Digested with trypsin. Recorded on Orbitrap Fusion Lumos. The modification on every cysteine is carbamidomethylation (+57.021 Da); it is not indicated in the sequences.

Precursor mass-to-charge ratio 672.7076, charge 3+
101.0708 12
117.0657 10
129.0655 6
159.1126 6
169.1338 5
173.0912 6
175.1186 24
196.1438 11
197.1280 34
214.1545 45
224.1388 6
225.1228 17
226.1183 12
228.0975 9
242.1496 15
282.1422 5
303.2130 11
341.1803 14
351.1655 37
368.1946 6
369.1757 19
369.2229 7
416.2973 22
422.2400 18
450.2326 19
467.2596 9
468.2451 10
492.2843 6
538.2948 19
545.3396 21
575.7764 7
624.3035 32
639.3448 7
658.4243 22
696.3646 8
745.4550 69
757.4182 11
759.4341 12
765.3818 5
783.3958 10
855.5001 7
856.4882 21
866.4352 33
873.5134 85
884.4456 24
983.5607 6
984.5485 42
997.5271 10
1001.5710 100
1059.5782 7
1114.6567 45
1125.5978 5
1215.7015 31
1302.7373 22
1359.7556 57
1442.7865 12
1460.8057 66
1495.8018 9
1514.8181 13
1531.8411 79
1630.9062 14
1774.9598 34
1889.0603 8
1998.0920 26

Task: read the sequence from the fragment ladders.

From precursor m/z 672.7076 and charge 3+, the neutral mass comes to 2015.101 Da.

The y ions, taken from the C-terminus, build up from water plus a proton (19.018):
y1 175.1186: +156.1008 = R
y2 303.2130: +128.0944 = K
y3 416.2973: +113.0843 = L/I
y4 545.3396: +129.0423 = E
y5 658.4243: +113.0847 = L/I
y6 745.4550: +87.0307 = S
y7 873.5134: +128.0584 = Q
y8 1001.5710: +128.0576 = Q
y9 1114.6567: +113.0857 = L/I
y10 1215.7015: +101.0448 = T
y11 1302.7373: +87.0358 = S
y12 1359.7556: +57.0183 = G
y13 1460.8057: +101.0501 = T
y14 1531.8411: +71.0354 = A
y15 1630.9062: +99.0651 = V
y17 1774.9598: +144.0536 = a gap that fits G + S (order open)
Step from the final y ion to the whole peptide (MH+): 241.15 = a gap that fits L/I + Q (order open)

These singly charged ions give only part of the sequence: {241.15}{144.0536}VATGSTLQQSLELKR. Any L could be I.

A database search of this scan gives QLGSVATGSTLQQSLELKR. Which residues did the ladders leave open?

241.15 = QL (calculated 241.143)
144.0536 = GS (calculated 144.053)
The peptide's calculated mass is 2015.101 Da.

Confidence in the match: 0.99
Ion assignments:
- y(8), 1001.5710
- y(7), 873.5134
- y(14), 1531.8411
- y(6), 745.4550
- y(13), 1460.8057
- y(12), 1359.7556
- y(9), 1114.6567
- a(2), 214.1545
- y(8)-NH3, 984.5485
- y(17), 1774.9598
- y(10), 1215.7015
- y(1), 175.1186
- b(10)-H2O, 884.4456
- y(11), 1302.7373
- y(3), 416.2973
- y(5), 658.4243
- y(4), 545.3396
- y(7)-NH3, 856.4882
- b(4)-NH3, 369.1757
- b(6)-H2O, 538.2948
- b(2)-NH3, 225.1228
- b(2), 242.1496
- y(15), 1630.9062
- y(14)-NH3, 1514.8181
- y(13)-H2O, 1442.7865
- a(1), 101.0708
- y(2), 303.2130
- y(14)-H2O(2+), 757.4182
- b(5)-NH3, 468.2451
- b(9)-H2O, 783.3958
- b(11)-H2O, 997.5271
- b(5)-H2O, 467.2596
- b(8)-H2O, 696.3646
- y(7)-H2O, 855.5001
- b(7)-H2O, 639.3448
- b(2)-H2O, 224.1388
- b(4)-H2O, 368.1946
- y(8)-H2O(2+), 492.2843
- internal AT, 173.0912
- y(8)-H2O, 983.5607
- b(3)-NH3, 282.1422
- b(12)-H2O, 1125.5978